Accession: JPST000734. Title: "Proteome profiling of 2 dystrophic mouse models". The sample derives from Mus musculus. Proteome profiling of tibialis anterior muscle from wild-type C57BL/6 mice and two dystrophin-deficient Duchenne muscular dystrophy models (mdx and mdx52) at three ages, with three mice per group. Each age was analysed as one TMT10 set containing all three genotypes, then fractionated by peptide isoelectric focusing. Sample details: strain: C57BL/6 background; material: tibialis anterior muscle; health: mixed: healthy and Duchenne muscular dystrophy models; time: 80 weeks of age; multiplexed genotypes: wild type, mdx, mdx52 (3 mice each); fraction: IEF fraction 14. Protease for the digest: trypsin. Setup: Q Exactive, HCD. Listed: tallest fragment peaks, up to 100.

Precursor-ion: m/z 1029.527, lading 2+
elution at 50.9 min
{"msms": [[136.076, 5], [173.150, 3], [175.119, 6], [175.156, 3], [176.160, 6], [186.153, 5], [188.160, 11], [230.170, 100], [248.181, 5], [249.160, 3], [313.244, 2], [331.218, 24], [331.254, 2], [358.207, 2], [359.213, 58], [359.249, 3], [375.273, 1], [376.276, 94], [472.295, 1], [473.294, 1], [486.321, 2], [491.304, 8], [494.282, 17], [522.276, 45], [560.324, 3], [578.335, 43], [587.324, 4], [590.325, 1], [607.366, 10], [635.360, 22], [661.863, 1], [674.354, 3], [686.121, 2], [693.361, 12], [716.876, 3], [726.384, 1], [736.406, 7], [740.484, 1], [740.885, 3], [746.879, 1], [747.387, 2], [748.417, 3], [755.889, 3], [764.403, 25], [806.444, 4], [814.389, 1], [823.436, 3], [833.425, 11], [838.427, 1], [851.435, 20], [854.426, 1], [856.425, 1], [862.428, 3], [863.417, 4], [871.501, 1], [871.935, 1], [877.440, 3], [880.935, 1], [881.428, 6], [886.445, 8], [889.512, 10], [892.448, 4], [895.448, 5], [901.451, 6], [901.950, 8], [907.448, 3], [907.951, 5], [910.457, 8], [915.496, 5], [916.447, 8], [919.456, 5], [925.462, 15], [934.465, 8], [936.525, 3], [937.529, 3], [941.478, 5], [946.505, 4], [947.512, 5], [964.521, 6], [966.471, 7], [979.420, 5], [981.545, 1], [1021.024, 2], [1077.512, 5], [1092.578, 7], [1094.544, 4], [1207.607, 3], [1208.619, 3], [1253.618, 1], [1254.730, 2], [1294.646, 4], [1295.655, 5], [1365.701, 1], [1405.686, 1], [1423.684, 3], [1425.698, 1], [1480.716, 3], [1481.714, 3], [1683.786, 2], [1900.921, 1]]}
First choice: (tmt)-EYLESLQC(cam)LDSDK(tmt) (prob. 99%)
Elemental formula: C83[13C]8H146N18[15N]2O31S; Calculated monoisotopic mass: 2057.0393 Da; Intensity explained: 72%; Bonds covered: 12 of 12; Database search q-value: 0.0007; From protein: E3 SUMO-protein ligase RanBP2 (Ranbp2, Q9ERU9); Position in protein: 213-225; Species: Mus musculus; Precursor neutral mass: 2057.039 Da; Residues whose order the peaks leave open: none
Peak identities:
intact tag: 230.170
y1: 376.276
b1: 359.213
b2: 522.276
y3: 578.335
b4: 764.403
a1: 331.218
b3: 635.360
b5: 851.435
a2: 494.282
y4: 693.361
b5-H2O: 833.425
a3: 607.366
y2: 491.304
y6: 966.471
b7: 1092.578
a4: 736.406
b6: 964.521
y7-NH3: 1077.512
immonium Y: 136.076
y9 isotope: 1295.655
y9: 1294.646
y5: 806.444
b6-H2O: 946.505
y7: 1094.544
b10 isotope: 1481.714
a6 isotope: 937.529
a5: 823.436
y1-NH3: 359.249
y8 isotope: 1208.619
y8: 1207.607
y10: 1423.684
y3-H2O: 560.324
a6: 936.525
b10: 1480.716
precursor-NH3++: 1021.024
y10-H2O: 1405.686
y2-H2O: 473.294
b9: 1365.701